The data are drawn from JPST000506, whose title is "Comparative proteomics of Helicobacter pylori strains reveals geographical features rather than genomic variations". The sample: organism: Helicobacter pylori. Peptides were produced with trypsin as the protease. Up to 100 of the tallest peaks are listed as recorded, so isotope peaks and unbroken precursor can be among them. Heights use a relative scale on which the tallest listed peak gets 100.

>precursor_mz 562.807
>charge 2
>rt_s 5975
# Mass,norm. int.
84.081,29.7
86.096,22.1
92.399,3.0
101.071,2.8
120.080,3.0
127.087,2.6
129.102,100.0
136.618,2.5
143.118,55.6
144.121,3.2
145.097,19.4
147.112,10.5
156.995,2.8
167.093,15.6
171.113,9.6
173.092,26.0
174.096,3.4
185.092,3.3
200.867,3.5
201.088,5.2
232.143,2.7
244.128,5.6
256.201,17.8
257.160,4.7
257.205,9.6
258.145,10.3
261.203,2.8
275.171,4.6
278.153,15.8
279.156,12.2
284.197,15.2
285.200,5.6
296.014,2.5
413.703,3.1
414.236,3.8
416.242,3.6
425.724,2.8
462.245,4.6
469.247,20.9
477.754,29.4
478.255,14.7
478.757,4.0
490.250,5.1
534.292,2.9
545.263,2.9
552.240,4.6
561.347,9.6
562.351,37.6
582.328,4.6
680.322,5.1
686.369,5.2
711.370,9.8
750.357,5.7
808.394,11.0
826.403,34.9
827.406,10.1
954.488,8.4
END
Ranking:
- GLKDELH[Carbamidomethyl]QK [75%]
Interpreted peaks:
* 84.08 = imm K-NH3
* 86.10 = imm L/I
* 101.07 = imm Q
* 129.10 = y_1-H2O
* 143.12 = a_2
* 144.12 = a_2 isotope
* 147.11 = y_1
* 171.11 = b_2
* 244.13 = KD internal
* 257.16 = y_2-H2O
* 258.15 = y_2-NH3
* 275.17 = y_2
* 413.70 = y_6(2+)
* 414.24 = b_4
* 425.72 = b_7(2+)
* 469.25 = y_3
* 477.75 = y_7(2+)
* 478.26 = y_7(2+) isotope
* 478.76 = y_7(2+) 2nd isotope
* 534.29 = y_8(2+)
* 552.24 = DELH[Carbamidomethyl] internal
* 582.33 = y_4
* 711.37 = y_5
* 808.39 = y_6-H2O
* 826.40 = y_6
* 827.41 = y_6 isotope
* 954.49 = y_7